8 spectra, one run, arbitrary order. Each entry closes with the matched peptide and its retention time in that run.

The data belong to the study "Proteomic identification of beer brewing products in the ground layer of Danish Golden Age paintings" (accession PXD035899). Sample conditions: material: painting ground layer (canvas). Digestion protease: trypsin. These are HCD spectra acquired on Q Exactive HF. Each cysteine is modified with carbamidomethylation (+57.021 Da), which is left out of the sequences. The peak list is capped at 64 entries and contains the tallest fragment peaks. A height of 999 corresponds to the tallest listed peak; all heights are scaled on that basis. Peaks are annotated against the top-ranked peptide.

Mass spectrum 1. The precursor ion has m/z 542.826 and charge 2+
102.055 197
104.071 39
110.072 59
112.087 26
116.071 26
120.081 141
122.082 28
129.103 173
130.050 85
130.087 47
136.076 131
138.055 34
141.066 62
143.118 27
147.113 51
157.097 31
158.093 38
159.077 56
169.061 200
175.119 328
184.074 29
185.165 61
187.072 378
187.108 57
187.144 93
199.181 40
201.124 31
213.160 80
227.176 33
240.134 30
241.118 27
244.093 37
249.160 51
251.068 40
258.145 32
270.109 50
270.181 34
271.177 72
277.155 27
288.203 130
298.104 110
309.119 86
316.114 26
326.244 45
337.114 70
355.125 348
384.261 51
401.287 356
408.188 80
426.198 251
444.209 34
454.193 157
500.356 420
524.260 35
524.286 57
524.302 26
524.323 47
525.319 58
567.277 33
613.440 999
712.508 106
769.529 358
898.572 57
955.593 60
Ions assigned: 102.055 = a1; 112.087 = immonium R-NH3; 129.103 = internal GV-CO; 157.097 = internal GV; 158.093 = y1-NH3; 159.077 = a2; 169.061 = b2-H2O; 175.119 = y1; 185.165 = internal VL-CO; 187.072 = b2; 199.181 = internal LL-CO; 213.160 = internal VL; 227.176 = internal LL; 244.093 = internal GEG; 270.181 = internal GVL; 271.177 = y2-NH3; 288.203 = y2; 298.104 = b3-H2O; 316.114 = b3; 326.244 = internal LVL; 355.125 = b4-H2O; 384.261 = y3-NH3; 401.287 = y3; 454.193 = b5-H2O; 500.356 = y4; 567.277 = b6-H2O; 613.440 = y5; 712.508 = y6; 769.529 = y7; 898.572 = y8; 955.593 = y9
First choice: EGEGVLVLLR (prob. 0.99)
RT (min): 45.8

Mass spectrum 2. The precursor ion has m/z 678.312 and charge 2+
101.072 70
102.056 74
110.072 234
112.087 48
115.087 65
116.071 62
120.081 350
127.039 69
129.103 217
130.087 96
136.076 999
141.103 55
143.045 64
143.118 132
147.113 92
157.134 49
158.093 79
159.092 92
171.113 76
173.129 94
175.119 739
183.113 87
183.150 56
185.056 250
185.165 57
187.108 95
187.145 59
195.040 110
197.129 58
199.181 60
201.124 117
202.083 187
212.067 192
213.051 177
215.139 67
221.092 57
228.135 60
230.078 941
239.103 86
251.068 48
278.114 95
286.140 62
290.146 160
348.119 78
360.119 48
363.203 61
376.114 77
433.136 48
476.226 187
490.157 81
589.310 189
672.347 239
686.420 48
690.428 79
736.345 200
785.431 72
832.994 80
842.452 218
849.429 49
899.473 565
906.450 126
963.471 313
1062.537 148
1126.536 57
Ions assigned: 112.087 = immonium R-NH3; 136.076 = immonium Y; 143.118 = internal GI-CO; 158.093 = y1-NH3; 159.092 = immonium W; 171.113 = internal GI; 175.119 = y1; 202.083 = a2; 212.067 = b2-H2O; 213.051 = b2-NH3; 221.092 = internal YG; 228.135 = internal GGI; 230.078 = b2; 278.114 = internal NY; 290.146 = y2; 376.114 = b3-NH3; 433.136 = b4-NH3; 476.226 = y3; 490.157 = b5-NH3; 589.310 = y4; 672.347 = y5-CH4SO; 736.345 = y5; 785.431 = y6-CH4SO; 842.452 = y7-CH4SO; 849.429 = y6; 899.473 = y8-CH4SO; 906.450 = y7; 963.471 = y8; 1062.537 = y9-CH4SO; 1126.536 = y9
First choice: DNYGGIM[Oxidation]LWDR (prob. 0.99)
RT (min): 42.2

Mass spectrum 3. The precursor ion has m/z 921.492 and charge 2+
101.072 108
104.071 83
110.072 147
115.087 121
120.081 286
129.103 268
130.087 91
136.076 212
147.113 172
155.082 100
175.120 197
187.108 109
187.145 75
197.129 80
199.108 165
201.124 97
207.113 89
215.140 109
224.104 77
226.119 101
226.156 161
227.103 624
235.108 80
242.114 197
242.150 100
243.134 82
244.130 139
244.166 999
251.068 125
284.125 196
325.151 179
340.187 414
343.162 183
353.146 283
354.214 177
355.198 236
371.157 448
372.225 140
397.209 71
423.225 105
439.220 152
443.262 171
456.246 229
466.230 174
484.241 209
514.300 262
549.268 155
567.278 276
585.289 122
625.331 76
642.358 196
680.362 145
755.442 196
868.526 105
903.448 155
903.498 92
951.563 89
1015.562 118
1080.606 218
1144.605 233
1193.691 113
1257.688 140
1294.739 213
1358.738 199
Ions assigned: 101.072 = immonium Q; 129.103 = y1-H2O; 130.087 = y1-NH3; 147.113 = y1; 155.082 = internal GP; 187.145 = internal LT-CO; 197.129 = internal LT-H2O; 199.108 = internal PE-CO; 215.140 = internal LT; 224.104 = b3-H2O; 226.119 = internal QP; 226.156 = y2-H2O; 227.103 = internal PE; 242.114 = b3; 242.150 = internal LQ; 243.134 = internal EL; 244.166 = y2; 284.125 = internal GPE; 340.187 = internal PEL; 343.162 = a4; 353.146 = b4-H2O; 354.214 = y3-H2O; 355.198 = y3-NH3; 371.157 = b4; 372.225 = y3; 397.209 = internal GPEL; 443.262 = y4; 456.246 = a5; 466.230 = b5-H2O; 484.241 = b5; 514.300 = y5; 567.278 = b6-H2O; 585.289 = b6; 625.331 = y6-NH3; 642.358 = y6; 680.362 = b7-H2O; 755.442 = y7; 868.526 = y8; 951.563 = y9-CH4SO; 1015.562 = y9; 1080.606 = y10-CH4SO; 1144.605 = y10; 1193.691 = y11-CH4SO; 1257.688 = y11; 1294.739 = y12-CH4SO; 1358.738 = y12
First choice: SGPELTIEM[Oxidation]ILQAAQPK (prob. 0.99)
RT (min): 60.1

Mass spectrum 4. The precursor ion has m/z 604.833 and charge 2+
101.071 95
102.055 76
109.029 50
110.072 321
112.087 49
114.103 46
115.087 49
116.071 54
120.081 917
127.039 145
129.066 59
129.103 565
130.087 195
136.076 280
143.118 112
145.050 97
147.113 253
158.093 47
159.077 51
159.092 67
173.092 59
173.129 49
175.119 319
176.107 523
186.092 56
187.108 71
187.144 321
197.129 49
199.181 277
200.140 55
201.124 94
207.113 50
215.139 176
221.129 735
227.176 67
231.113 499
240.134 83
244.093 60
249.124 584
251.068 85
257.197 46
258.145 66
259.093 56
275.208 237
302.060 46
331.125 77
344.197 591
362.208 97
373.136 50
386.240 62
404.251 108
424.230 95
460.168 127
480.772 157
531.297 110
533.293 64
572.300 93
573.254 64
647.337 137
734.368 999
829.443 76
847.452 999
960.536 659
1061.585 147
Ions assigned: 102.055 = immonium E; 120.081 = immonium F; 129.103 = y1-H2O; 130.087 = y1-NH3; 147.113 = y1; 173.129 = internal IS-CO; 187.144 = internal TI-CO; 197.129 = internal TI-H2O; 199.181 = internal II-CO; 201.124 = internal IS; 215.139 = internal TI; 221.129 = a2; 227.176 = internal II; 231.113 = b2-H2O; 240.134 = internal EK-H2O; 244.093 = internal NE; 249.124 = b2; 257.197 = y2-H2O; 258.145 = internal EK; 259.093 = internal EE; 275.208 = y2; 331.125 = internal SNE; 344.197 = b3-H2O; 362.208 = b3; 373.136 = internal NEE; 386.240 = y3-H2O; 404.251 = y3; 424.230 = y7^2; 460.168 = internal SNEE; 480.772 = y8^2; 531.297 = y9^2; 533.293 = y4; 647.337 = y5; 734.368 = y6; 829.443 = y7-H2O; 847.452 = y7; 960.536 = y8; 1061.585 = y9
First choice: FTIISNEEKK (prob. 0.99)
RT (min): 22.5

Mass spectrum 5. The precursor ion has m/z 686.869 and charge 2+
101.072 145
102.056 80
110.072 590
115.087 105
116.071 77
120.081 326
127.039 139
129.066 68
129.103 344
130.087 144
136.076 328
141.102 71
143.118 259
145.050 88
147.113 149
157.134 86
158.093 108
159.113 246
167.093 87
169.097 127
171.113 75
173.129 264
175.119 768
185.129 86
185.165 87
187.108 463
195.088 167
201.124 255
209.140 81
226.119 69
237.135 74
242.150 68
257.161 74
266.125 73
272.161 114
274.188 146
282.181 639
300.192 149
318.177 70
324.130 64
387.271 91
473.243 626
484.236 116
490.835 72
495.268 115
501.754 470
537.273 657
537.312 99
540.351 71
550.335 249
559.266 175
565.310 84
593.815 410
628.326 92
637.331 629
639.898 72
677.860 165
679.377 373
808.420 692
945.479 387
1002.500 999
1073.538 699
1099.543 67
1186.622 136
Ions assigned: 101.072 = internal AG-CO; 102.056 = immonium E; 110.072 = immonium H; 129.066 = internal AG; 136.076 = immonium Y; 157.134 = internal LA-CO; 158.093 = y1-NH3; 159.113 = a2; 167.093 = internal GH-CO; 169.097 = b2-H2O; 173.129 = internal SL-CO; 175.119 = y1; 185.129 = internal LA; 187.108 = b2; 195.088 = internal GH; 201.124 = internal SL; 242.150 = internal LAG; 257.161 = y2-NH3; 266.125 = internal AGH; 272.161 = internal SLA; 274.188 = y2; 282.181 = b3-H2O; 300.192 = b3; 324.130 = internal GHE; 387.271 = y3; 473.243 = y7^2; 501.754 = y8^2; 537.273 = y9^2; 537.312 = a6; 550.335 = y4; 565.310 = b6; 593.815 = y10^2; 628.326 = y11-H2O^2; 637.331 = y11^2; 677.860 = parent-H2O^2; 679.377 = y5; 808.420 = y6; 945.479 = y7; 1002.500 = y8; 1073.538 = y9; 1099.543 = b10; 1186.622 = y10
First choice: VSLAGHEEYIVR (prob. 0.99)
RT (min): 27.9

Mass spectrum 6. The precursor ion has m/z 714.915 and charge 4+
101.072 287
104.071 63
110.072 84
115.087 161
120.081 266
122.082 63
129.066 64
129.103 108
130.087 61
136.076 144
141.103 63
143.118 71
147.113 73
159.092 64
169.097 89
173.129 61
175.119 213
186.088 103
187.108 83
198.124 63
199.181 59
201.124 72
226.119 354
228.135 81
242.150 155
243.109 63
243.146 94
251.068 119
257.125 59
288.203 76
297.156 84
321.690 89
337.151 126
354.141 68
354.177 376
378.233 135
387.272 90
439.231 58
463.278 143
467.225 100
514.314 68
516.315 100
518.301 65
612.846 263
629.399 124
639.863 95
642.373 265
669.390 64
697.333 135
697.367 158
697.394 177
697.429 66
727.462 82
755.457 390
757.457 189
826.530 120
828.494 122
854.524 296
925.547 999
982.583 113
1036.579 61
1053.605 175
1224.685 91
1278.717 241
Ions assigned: 101.072 = immonium Q; 120.081 = immonium F; 141.103 = internal PA-CO; 169.097 = internal PA; 175.119 = y1; 186.088 = internal QG; 198.124 = internal QP-CO; 226.119 = internal QP; 228.135 = internal VQ; 242.150 = internal QL; 243.109 = internal GQG; 257.125 = internal QQ; 288.203 = y2; 297.156 = internal QPA; 321.690 = b5^2; 354.177 = internal QPQ; 378.233 = b6^2; 387.272 = y3; 463.278 = y8^2; 514.314 = b4; 516.315 = y4; 518.301 = y9-H2O^2; 612.846 = b11^2; 629.399 = y5; 639.863 = y11^2; 642.373 = b5; 669.390 = b12^2; 727.462 = a6; 755.457 = b6; 757.457 = y6; 826.530 = a7; 828.494 = y7; 854.524 = b7; 925.547 = y8; 982.583 = b8; 1036.579 = y9-NH3; 1053.605 = y9; 1224.685 = b11; 1278.717 = y11
First choice: RPLFQLVQGQGIIQPQQPAQLEVIR (prob. 0.99)
RT (min): 55.3

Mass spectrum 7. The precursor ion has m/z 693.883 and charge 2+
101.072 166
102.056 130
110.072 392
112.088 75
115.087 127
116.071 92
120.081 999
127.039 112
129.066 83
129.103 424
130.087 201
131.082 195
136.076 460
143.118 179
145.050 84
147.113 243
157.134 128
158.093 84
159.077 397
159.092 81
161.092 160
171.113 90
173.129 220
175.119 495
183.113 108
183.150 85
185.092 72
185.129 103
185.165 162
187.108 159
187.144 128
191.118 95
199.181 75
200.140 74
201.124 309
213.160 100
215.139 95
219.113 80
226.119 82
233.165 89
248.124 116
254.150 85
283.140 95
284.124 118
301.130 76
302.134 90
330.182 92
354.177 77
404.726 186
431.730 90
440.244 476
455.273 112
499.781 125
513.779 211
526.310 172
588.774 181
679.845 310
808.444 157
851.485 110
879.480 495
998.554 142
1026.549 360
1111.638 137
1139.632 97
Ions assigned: 101.072 = immonium Q; 112.088 = immonium R-NH3; 120.081 = immonium F; 157.134 = a2; 161.092 = y2; 185.129 = b2; 226.119 = internal APG; 248.124 = y3; 283.140 = internal PGQ; 354.177 = internal APGQ; 404.726 = b8^2; 431.730 = b9-NH3^2; 440.244 = b9^2; 455.273 = b4; 513.779 = b10^2; 526.310 = b5; 808.444 = b8; 851.485 = a9; 879.480 = b9; 998.554 = a10; 1026.549 = b10; 1111.638 = a11; 1139.632 = b11
First choice: LANRAPGQAFLSAA (prob. 0.99)
RT (min): 33.9

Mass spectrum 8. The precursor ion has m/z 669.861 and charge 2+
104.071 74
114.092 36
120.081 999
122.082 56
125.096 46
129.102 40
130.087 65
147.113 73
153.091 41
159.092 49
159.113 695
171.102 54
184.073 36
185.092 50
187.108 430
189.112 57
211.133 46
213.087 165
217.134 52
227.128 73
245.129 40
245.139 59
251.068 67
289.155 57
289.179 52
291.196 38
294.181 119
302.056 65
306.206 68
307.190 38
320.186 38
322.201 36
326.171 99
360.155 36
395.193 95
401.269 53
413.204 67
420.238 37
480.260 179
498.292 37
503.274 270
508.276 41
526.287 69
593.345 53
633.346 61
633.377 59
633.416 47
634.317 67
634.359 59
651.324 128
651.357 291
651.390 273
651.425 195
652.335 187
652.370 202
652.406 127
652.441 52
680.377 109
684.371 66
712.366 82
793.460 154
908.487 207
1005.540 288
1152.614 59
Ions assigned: 120.081 = immonium F; 129.102 = y1-H2O; 130.087 = y1-NH3; 147.113 = y1; 159.092 = immonium W; 159.113 = a2; 185.092 = internal PD-CO; 187.108 = b2; 213.087 = internal PD; 217.134 = internal FP-CO; 245.129 = internal FP; 294.181 = y2; 326.171 = internal PDL; 360.155 = internal FPD; 413.204 = internal PDLS; 480.260 = y3; 503.274 = y8^2; 526.287 = internal PDLSL; 593.345 = y4; 680.377 = y5; 712.366 = internal PDLSLW; 793.460 = y6; 908.487 = y7; 1005.540 = y8; 1152.614 = y9
First choice: SVFPDLSLWFK (prob. 0.99)
RT (min): 63.8